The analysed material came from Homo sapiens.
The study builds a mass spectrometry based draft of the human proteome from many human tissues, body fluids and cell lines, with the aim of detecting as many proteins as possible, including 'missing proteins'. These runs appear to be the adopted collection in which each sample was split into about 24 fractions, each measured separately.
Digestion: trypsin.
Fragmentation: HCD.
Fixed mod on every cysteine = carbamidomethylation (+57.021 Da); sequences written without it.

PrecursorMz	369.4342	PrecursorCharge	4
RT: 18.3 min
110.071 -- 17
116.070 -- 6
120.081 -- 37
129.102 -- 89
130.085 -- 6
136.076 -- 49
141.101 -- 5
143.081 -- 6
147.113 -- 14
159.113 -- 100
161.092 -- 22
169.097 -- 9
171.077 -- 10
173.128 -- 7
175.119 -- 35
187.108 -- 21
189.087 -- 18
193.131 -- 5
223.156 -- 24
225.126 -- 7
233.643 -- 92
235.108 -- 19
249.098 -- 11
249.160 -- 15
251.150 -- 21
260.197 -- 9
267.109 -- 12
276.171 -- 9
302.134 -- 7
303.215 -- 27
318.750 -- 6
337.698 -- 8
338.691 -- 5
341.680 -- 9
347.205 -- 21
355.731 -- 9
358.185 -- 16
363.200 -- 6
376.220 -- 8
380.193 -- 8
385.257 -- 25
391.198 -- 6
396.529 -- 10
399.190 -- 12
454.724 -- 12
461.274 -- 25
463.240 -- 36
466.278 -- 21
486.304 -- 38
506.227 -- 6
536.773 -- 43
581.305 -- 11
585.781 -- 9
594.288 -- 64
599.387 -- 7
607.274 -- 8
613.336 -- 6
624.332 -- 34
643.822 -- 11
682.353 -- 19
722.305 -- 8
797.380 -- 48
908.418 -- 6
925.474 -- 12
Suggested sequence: TSVDFKDTDYKR - firm
PTMs: none
Elemental formula: C64H99N17O23
Matched intensity: 61%
From protein: Cytosolic purine 5'-nucleotidase (NT5C2, P49902)
Location: 510-521
Species: Homo sapiens
Precursor neutral mass: 1473.708 Da
Residues whose order the peaks leave open: T1-S2
Fragment assignments: 159.113: internal SV-CO, 233.643: y3++, 594.288: y9++, 136.076: imm(Y), 797.380: y6, 536.773: y8++, 120.081: imm(F), 463.240: y7++, 175.119: y1, 303.215: y2, 161.092: a2, 466.278: y3, 187.108: internal SV, 682.353: y5, 189.087: b2, 358.185: y8+++, 454.724: y7-NH3++, 399.190: y6++, 925.474: y7, 581.305: y4, 643.822: y10++, 396.529: y9+++, 171.077: b2-H2O, 585.781: y9-NH3++, 276.171: internal FK, 169.097: internal SV-H2O, 341.680: y5++, 225.126: y3-NH3++, 302.134: internal SVD, 506.227: internal DFKD, 391.198: internal DFK